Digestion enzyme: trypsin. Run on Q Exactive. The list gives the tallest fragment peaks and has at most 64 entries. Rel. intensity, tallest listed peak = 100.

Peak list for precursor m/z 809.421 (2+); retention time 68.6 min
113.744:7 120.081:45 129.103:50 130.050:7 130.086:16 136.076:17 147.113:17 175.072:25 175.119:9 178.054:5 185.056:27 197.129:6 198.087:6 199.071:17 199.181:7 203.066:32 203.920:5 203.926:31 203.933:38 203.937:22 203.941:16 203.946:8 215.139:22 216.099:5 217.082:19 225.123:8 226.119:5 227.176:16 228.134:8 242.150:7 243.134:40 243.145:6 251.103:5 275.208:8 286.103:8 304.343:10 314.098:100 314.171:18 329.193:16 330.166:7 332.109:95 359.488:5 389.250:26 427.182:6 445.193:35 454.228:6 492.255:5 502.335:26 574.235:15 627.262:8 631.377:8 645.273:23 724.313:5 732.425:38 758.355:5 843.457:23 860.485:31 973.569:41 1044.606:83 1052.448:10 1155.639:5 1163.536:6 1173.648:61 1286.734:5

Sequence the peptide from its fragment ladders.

A neutral mass of 1616.827 Da follows from the precursor at m/z 809.421 with charge 2+.

Reading from the C-terminal end, the y series starts at water plus a proton (19.018):
y1 147.113: +128.095 = K
y2 275.208: +128.095 = K
y3 389.250: +114.042 = N
y4 502.335: +113.085 = L/I
y5 631.377: +129.042 = E
y6 732.425: +101.048 = T
y7 860.485: +128.060 = Q
y8 973.569: +113.084 = L/I
y9 1044.606: +71.037 = A
y10 1173.648: +129.042 = E
y11 1286.734: +113.086 = L/I
From: last y ion; to: whole peptide (MH+); difference: 331.10 = an unread stretch

The b series goes from the N-terminus, and its starting value is a proton (1.007):
b2 203.066: +202.059 = possibly A + M, or D + S
b3 332.109: +129.043 = E
b4 445.193: +113.084 = L/I
b5 574.235: +129.042 = E
b6 645.273: +71.038 = A
b7 758.355: +113.082 = L/I

Result: <202.059>ELEALQTELNKK, incomplete where a mass is shown. Leu and Ile weigh the same, so both are written L.

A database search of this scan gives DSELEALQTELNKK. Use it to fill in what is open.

The gap of 202.059 is DS, calculated 202.059.
The whole peptide comes to 1616.826 Da, against 1616.827 measured.

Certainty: 0.99
Peaks accounted for: 314.098 b3-H2O, 332.109 b3, 1044.606 y9, 1173.648 y10, 129.103 y1-H2O, 973.569 y8, 243.134 EL internal, 732.425 y6, 445.193 b4, 203.066 b2, 860.485 y7, 185.056 b2-H2O, 389.250 y3, 502.335 y4, 175.072 a2, 645.273 b6, 843.457 y7-NH3, 215.139 EL-CO internal, 217.082 SE internal, 314.171 LEA internal, 147.113 y1, 199.071 SE-H2O internal, 130.086 y1-NH3, 574.235 b5, 627.262 b6-H2O, 275.208 y2, 631.377 y5, 228.134 LN internal, 225.123 EL-H2O internal, 330.166 SEL internal, 242.150 LQ internal, 427.182 b4-H2O, 243.145 NK internal, 1286.734 y11, 1155.639 y10-H2O, 758.355 b7